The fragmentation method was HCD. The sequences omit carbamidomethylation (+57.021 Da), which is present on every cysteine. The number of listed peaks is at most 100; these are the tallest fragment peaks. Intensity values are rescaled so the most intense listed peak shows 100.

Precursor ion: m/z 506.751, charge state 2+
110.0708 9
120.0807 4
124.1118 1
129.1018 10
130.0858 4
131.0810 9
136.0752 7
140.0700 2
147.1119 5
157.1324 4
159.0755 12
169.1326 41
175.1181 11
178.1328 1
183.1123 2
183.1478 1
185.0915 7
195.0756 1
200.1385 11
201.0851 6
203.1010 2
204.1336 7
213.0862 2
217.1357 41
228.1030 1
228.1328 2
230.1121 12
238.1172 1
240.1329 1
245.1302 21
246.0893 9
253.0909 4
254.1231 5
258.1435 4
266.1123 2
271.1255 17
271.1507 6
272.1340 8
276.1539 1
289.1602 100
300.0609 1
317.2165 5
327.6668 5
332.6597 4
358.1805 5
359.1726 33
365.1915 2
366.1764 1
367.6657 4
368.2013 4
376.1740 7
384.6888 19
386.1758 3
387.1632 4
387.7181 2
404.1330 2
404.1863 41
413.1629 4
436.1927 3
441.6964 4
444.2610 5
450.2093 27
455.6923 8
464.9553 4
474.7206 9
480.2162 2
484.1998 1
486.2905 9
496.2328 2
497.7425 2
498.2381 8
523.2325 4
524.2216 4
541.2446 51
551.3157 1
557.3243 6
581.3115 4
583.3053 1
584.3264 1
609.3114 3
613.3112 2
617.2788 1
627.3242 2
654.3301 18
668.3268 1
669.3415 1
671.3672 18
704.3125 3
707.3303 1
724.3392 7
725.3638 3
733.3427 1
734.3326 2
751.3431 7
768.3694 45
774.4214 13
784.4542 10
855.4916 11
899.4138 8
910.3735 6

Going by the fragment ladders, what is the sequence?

The precursor has m/z 506.751 and charge 2+, which gives a neutral mass of 1011.487 Da.

For the y series, read from the C-terminus and start from water plus a proton (19.018):
y1 175.1181: +156.1003 = R
y2 289.1602: +114.0421 = N
y3 404.1863: +115.0261 = possibly D
y4 541.2446: +137.0583 = H
y5 654.3301: +113.0855 = L/I
y6 768.3694: +114.0393 = N
y7 899.4138: +131.0444 = M
Going from the last y ion to the whole peptide (MH+): 113.08 = L/I

b-ion series, N-terminus onward, starting at 1.007 (a proton):
b2 245.1302: +244.1229 = maybe F + P, or L/I + M; order not shown
b3 359.1726: +114.0424 = N
b5 609.3114: +250.1388 = maybe H + L/I; order not shown
b6 724.3392: +115.0278 = possibly D
Last b -> MH+ - H2O (whole peptide): 270.14 = maybe N + R; order not shown

Result: LMNLH{115.0278}NR, incomplete where a mass is shown. Mass does not tell L from I, so L stands for either.

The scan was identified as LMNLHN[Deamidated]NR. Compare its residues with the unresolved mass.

N[Deamidated] accounts for the 115.0278 gap (calc. 115.027).
Its calculated mass is 1011.492 Da, and the precursor gives 1011.487.

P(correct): 99%
Fragment annotation:
175.12  y1
289.16  y2
404.19  y3
541.24  y4
271.13  y4²⁺
654.33  y5
327.67  y5²⁺
768.37  y6
384.69  y6²⁺
899.41  y7
450.21  y7²⁺
245.13  b2
359.17  b3
609.31  b5
724.34  b6
271.15  y2-H2O
272.13  y2-NH3
386.18  y3-H2O
387.16  y3-NH3
523.23  y4-H2O
524.22  y4-NH3
751.34  y6-NH3
376.17  y6-NH3²⁺
441.70  y7-NH3²⁺
217.14  a2
497.74  parent-H2O²⁺
498.24  parent-NH3²⁺
200.14  internal-NL-CO
228.13  internal-NL
246.09  internal-MN
253.09  internal-HN[Deamidated]
365.19  internal-NLH
366.18  internal-LHN[Deamidated]
480.22  internal-NLHN[Deamidated]
496.23  internal-MNLH
110.07  imm(H)